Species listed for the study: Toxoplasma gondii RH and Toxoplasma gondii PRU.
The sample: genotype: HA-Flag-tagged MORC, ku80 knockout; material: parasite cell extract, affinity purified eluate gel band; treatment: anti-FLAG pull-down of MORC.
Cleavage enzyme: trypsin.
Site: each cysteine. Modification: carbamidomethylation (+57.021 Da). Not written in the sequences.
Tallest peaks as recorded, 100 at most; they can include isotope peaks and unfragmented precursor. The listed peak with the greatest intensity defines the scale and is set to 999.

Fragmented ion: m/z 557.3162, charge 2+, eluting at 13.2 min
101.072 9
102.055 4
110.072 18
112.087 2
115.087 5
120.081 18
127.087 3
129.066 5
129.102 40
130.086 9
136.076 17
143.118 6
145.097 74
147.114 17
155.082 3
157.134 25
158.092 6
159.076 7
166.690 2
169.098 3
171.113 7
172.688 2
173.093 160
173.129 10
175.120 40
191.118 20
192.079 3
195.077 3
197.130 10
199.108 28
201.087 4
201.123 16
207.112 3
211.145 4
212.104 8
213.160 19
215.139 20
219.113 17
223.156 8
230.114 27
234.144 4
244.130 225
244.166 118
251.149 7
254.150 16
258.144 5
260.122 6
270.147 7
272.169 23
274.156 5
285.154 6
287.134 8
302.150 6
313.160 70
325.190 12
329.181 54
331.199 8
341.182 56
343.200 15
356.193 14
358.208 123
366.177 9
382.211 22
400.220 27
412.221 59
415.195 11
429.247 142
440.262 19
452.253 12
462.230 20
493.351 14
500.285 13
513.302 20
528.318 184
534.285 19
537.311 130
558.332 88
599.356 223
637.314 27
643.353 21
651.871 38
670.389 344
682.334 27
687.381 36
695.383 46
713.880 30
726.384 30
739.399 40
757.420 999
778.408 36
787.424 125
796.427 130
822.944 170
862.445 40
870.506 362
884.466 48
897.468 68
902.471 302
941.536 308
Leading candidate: TAALSAAVANPK
Confidence in the match: almost certain, 99%
Could also be: -
Molecular formula: C48H84N14O16 | Precursor error: -1.0 ppm | Precursor neutral mass: 1112.618 Da
Identified fragments: 129.102 [y1-H2O]; 130.086 [y1-NH3]; 143.118 [int AV-CO]; 145.097 [a2]; 147.114 [y1]; 155.082 [b2-H2O]; 159.076 [int SA]; 171.113 [int AV]; 173.093 [b2]; 173.129 [int LS-CO]; 201.123 [int LS]; 212.104 [int NP]; 230.114 [int SAA]; 244.130 [b3]; 244.166 [y2]; 329.181 [int SAAV]; 341.182 [y3-NH3]; 343.200 [int AALS]; 356.193 [int AVAN]; 358.208 [y3]; 382.211 [int VANP]; 412.221 [y4-NH3]; 429.247 [y4]; 528.318 [y5]; 599.356 [y6]; 670.389 [y7]; 757.420 [y8]; 870.506 [y9]; 941.536 [y10]